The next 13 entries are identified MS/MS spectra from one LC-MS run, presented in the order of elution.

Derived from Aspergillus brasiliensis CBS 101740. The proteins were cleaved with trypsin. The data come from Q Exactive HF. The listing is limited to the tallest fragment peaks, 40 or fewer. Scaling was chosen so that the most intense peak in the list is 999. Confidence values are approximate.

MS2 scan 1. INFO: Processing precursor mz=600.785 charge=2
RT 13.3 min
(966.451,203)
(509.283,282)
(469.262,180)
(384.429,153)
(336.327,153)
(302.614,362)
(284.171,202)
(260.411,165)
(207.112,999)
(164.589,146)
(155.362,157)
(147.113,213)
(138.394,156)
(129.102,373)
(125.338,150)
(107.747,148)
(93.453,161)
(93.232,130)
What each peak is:
147.113,y1
284.171,y2
509.283,y4
966.451,y8
129.102,y1-H2O
207.112,a2
Call: SFDEVNPQHK
P(correct): 90%
Other candidates: n/a
Explained intensity: 52% | Bonds covered: 4 of 9

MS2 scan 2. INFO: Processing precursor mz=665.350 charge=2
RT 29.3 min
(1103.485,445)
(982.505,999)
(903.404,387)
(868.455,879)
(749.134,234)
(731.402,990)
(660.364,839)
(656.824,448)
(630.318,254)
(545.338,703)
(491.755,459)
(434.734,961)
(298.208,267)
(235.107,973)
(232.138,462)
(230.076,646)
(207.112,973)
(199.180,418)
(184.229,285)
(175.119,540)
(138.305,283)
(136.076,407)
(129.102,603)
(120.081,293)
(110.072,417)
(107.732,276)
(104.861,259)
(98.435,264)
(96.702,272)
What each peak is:
175.119,y1
232.138,y2
545.338,y5
660.364,y6
731.402,y7
868.455,y8
434.734,y8 2+
982.505,y9
491.755,y9 2+
235.107,b2
207.112,a2
110.072,imm H
136.076,imm Y
Call: AYLNHADTVLGR
P(correct): 99%
Other candidates: n/a
Explained intensity: 63% | Bonds covered: 8 of 11

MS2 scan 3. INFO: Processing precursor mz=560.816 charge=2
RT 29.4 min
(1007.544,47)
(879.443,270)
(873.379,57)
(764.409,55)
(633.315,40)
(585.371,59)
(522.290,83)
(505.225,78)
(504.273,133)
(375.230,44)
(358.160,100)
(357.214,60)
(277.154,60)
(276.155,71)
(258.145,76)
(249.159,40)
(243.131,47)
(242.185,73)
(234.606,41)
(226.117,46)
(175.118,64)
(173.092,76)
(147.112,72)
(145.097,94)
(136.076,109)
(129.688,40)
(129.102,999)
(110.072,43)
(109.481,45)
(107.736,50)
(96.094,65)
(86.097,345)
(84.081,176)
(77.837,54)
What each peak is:
147.112,y1
276.155,y2
375.230,y3
522.290,y4
764.409,y6
879.443,y7
1007.544,y8
504.273,y8 2+
242.185,b2
357.214,b3
129.102,y1-H2O
258.145,y2-H2O
633.315,y5-H2O
358.160,int(DIE)
505.225,int(DIEF)
84.081,imm K-NH3
86.097,imm L/I
Call: IKDIEFVEK
P(correct): 99%
Other candidates: n/a
Explained intensity: 73% | Bonds covered: 7 of 8

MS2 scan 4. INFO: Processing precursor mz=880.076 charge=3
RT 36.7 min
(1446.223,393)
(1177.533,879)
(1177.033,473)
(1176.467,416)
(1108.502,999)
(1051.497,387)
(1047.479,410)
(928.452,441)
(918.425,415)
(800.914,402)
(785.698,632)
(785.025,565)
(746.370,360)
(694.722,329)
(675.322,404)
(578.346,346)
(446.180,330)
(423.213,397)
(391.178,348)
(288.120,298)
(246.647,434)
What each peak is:
746.370,y7
918.425,y9
1047.479,y10
1108.502,y21 2+
1177.033,y22 2+
785.025,y22 3+
423.213,b3
288.120,int(EAS)
1177.533,y22 2+ iso1
Call: VWHDEASRAPEAIEEGDESQGLGR
P(correct): 90%
Other candidates: n/a
Explained intensity: 50% | Bonds covered: 5 of 23

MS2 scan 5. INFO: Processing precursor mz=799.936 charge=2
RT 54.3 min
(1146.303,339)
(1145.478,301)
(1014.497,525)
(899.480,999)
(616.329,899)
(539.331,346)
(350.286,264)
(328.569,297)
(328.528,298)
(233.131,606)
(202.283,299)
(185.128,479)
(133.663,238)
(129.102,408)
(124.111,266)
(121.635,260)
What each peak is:
616.329,y6
899.480,y9
1014.497,y10
185.128,b2
129.102,y1-H2O
Call: LAISSIDPSVPEATAK
P(correct): 90%
Other candidates: n/a
Explained intensity: 49% | Bonds covered: 4 of 15

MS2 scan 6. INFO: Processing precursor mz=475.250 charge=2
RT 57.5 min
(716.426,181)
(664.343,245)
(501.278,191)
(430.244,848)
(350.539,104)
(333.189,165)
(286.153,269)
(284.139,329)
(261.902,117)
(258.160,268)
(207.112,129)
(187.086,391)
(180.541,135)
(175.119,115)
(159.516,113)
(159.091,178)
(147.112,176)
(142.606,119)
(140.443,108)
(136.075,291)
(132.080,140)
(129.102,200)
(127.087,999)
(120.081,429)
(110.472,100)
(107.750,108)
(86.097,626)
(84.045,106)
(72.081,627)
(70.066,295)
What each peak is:
147.112,y1
333.189,y2
430.244,y3
501.278,y4
664.343,y5
286.153,b2
129.102,y1-H2O
258.160,a2
284.139,int(PW)
70.066,imm P
72.081,imm V
136.075,imm Y
159.091,imm W
Call: VWYAPWK
P(correct): 99%
Other candidates: n/a
Explained intensity: 50% | Bonds covered: 5 of 6

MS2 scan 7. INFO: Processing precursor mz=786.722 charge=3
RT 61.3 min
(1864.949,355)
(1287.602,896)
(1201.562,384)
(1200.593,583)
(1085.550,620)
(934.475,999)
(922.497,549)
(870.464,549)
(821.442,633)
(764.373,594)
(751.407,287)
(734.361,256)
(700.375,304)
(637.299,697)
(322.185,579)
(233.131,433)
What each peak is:
322.185,y2
821.442,y7
922.497,y8
1085.550,y9
1200.593,y10
1287.602,y11
764.373,b6
934.475,b8
637.299,b11 2+
700.375,b6-CH4SO
Call: RVM[+15.9949]FVDIGHSDYTASIVEFR
P(correct): 90%
Other candidates: n/a
Explained intensity: 74% | Bonds covered: 8 of 19

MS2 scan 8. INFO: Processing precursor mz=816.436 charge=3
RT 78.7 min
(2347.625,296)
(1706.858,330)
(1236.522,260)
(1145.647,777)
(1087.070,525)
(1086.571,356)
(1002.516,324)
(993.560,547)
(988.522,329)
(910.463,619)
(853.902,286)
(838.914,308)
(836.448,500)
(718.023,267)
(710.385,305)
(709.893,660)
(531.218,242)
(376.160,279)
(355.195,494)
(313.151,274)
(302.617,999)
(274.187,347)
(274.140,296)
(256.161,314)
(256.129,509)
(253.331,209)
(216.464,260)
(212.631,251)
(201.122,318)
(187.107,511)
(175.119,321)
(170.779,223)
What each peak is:
836.448,y7
1145.647,y10
1706.858,y15
910.463,y16 2+
988.522,y18 2+
187.107,b2
274.140,b3
256.129,b3-H2O
355.195,b4-H2O
Call: SVSVVGVLTEESDPLVSVM[+15.9949]KLDK
P(correct): 90%
Other candidates: n/a
Explained intensity: 35% | Bonds covered: 7 of 22

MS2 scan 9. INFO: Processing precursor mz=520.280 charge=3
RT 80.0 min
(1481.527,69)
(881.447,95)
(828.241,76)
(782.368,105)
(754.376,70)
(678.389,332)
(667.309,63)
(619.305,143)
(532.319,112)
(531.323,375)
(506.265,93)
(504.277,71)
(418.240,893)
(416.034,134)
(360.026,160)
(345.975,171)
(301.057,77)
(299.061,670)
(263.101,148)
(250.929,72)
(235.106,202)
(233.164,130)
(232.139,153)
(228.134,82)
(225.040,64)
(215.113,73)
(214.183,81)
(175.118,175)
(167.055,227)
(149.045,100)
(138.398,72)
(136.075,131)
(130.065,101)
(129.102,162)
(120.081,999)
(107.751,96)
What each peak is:
175.118,y1
232.139,y2
418.240,y4
531.323,y5
678.389,y6
263.101,b2
504.277,b4
619.305,b5
782.368,b6
881.447,b7
215.113,y2-NH3
235.106,a2
754.376,a6
120.081,imm F
136.075,imm Y
Call: DFLKDYVFLSVGR
P(correct): 99%
Other candidates: n/a
Explained intensity: 59% | Bonds covered: 9 of 12

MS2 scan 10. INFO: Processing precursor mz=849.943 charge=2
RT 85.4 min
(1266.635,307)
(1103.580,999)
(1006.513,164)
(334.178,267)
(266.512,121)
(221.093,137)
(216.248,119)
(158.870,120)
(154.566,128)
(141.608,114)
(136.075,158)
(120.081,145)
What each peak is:
1006.513,y8
1103.580,y9
1266.635,y10
221.093,b2
334.178,b3
120.081,imm F
136.075,imm Y
Call: YGLVYPGVGWVFWR
P(correct): 90%
Other candidates: n/a
Explained intensity: 78% | Bonds covered: 5 of 13

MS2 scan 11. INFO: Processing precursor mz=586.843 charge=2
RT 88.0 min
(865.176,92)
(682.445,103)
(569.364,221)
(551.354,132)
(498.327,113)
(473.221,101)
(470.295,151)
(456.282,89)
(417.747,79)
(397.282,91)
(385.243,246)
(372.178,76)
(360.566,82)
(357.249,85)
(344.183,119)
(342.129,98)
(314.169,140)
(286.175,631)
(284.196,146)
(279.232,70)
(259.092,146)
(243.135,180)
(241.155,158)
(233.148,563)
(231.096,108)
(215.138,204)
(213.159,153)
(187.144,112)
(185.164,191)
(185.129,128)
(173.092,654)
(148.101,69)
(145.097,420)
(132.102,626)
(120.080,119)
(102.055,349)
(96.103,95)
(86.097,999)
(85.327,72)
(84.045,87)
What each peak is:
132.102,y1
233.148,y2
173.092,b2
286.175,b3
385.243,b4
498.327,b5
569.364,b6
682.445,b7
215.138,y2-H2O
344.183,y3-H2O
473.221,y4-H2O
551.354,b6-H2O
145.097,a2
357.249,a4
185.129,int(AL)
185.164,int(LV-CO)
213.159,int(LV)
231.096,int(ET)
243.135,int(LE)
259.092,int(EE)
284.196,int(ALV)
314.169,int(ALE)
372.178,int(LEE)
397.282,int(ALVL)
84.045,imm E-H2O
86.097,imm L/I
102.055,imm E
Call: TALVLALEETL
P(correct): 99%
Other candidates: n/a
Explained intensity: 85% | Bonds covered: 8 of 10

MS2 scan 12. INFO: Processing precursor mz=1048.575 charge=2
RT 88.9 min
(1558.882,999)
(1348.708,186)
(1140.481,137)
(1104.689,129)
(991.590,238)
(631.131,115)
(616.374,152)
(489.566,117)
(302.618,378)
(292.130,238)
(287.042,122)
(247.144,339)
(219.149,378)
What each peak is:
616.374,y5
991.590,y8
1104.689,y9
1558.882,y13
247.144,b2
219.149,a2
292.130,int(YQ)
Call: FVYQPLDELYIVLITNR
P(correct): 90%
Other candidates: n/a
Explained intensity: 70% | Bonds covered: 5 of 16

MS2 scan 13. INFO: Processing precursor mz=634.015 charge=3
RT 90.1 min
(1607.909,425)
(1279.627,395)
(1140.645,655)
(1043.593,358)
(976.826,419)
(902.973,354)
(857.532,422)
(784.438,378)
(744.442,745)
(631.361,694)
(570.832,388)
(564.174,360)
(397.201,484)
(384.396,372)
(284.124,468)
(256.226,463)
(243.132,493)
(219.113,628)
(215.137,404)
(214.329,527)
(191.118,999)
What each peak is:
631.361,y5
744.442,y6
857.532,y7
1043.593,y9
1140.645,y10
570.832,y10 2+
219.113,b2
191.118,a2
215.137,int(LE-CO)
243.132,int(LE)
284.124,int(PGE)
Call: AFLEADLPGELIELLEK
P(correct): 90%
Other candidates: n/a
Explained intensity: 60% | Bonds covered: 6 of 16